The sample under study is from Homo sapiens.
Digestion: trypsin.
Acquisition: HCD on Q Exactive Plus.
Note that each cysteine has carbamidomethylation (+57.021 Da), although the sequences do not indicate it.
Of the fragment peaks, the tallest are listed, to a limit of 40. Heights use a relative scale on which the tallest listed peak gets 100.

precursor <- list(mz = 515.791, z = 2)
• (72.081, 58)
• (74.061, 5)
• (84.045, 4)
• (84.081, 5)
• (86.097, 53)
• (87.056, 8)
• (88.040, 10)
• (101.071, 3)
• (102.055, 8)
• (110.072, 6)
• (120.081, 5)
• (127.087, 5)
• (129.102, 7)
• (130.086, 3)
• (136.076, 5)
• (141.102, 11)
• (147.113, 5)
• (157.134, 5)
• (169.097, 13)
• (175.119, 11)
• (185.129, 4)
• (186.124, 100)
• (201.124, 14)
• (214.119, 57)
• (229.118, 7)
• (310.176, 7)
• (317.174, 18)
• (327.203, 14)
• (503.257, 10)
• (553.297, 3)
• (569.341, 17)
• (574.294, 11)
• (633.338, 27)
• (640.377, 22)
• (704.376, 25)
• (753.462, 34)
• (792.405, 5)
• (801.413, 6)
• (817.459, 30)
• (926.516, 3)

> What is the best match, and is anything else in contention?
NVIAPLM(ox)TR, probability 99%

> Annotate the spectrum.
186.124 = a2; 72.081 = V immonium; 214.119 = b2; 86.097 = L/I immonium; 753.462 = y7-CH4SO; 817.459 = y7; 633.338 = y5; 704.376 = y6; 640.377 = y6-CH4SO; 317.174 = y5(2+); 569.341 = y5-CH4SO; 327.203 = b3; 169.097 = AP internal; 141.102 = AP-CO internal; 175.119 = y1; 87.056 = a1; 310.176 = b3-NH3; 74.061 = T immonium; 157.134 = IA-CO internal; 185.129 = IA internal